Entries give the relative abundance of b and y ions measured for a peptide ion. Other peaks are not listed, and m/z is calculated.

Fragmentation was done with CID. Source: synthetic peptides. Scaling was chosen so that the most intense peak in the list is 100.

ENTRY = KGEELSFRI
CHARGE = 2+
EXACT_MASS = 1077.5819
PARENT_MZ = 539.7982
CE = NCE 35
186.1237 (4) b2+
288.2030 (4) y2+
315.1663 (4) b3+
435.2714 (8) y3+
444.2089 (8) b4+
474.2509 (45) b8++
522.3035 (57) y4+
557.2930 (10) b5+
635.3875 (35) y5+
644.3250 (4) b6+
764.4301 (27) y6+
791.3934 (4) b7+
893.4727 (20) y7+
947.4945 (4) b8+
950.4942 (100) y8+

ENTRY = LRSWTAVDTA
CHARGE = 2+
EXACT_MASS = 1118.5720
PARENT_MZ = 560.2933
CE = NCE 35
191.1026 (5) y2+
270.1924 (3) b2+
306.1296 (11) y3+
357.2245 (1) b3+
405.1980 (4) y4+
407.7321 (5) b7++
465.2456 (15) b8++
476.2351 (5) y5+
503.7513 (2) y9++
515.7695 (100) b9++
543.3038 (16) b4+
577.2828 (3) y6+
644.3515 (8) b5+
715.3886 (13) b6+
763.3621 (2) y7+
814.4570 (53) b7+
850.3941 (3) y8+
929.4839 (20) b8+

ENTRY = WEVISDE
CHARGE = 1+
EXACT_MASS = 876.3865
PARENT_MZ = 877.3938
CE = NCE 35
263.0874 (3) y2+
316.1292 (39) b2+
350.1194 (7) y3+
415.1976 (90) b3+
463.2035 (43) y4+
528.2817 (73) b4+
562.2719 (43) y5+
615.3137 (35) b5+
691.3145 (2) y6+
730.3406 (100) b6+

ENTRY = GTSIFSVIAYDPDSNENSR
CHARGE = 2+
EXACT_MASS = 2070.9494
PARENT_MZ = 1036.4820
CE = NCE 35
376.1939 (2) y3+
505.2365 (1) y4+
593.2930 (3) b6+
598.7444 (1) y10++
619.2794 (1) y5+
690.8049 (2) y12++
692.3614 (5) b7+
706.3115 (12) y6+
740.3392 (2) y13++
783.8552 (1) y14++
805.4454 (5) b8+
821.3384 (5) y7+
857.3893 (7) y15++
876.4825 (18) b9+
918.3912 (100) y8+
957.4474 (2) y17++
1007.9713 (3) y18++
1154.5729 (23) b11+
1196.4814 (41) y10+
1267.5186 (39) y11+
1366.6525 (19) b13+
1380.6027 (28) y12+
1453.6846 (2) b14+
1479.6710 (4) y13+
1566.7030 (7) y14+
1567.7275 (1) b15+
1696.7700 (2) b16+
1713.7715 (3) y15+
1897.8450 (3) b18+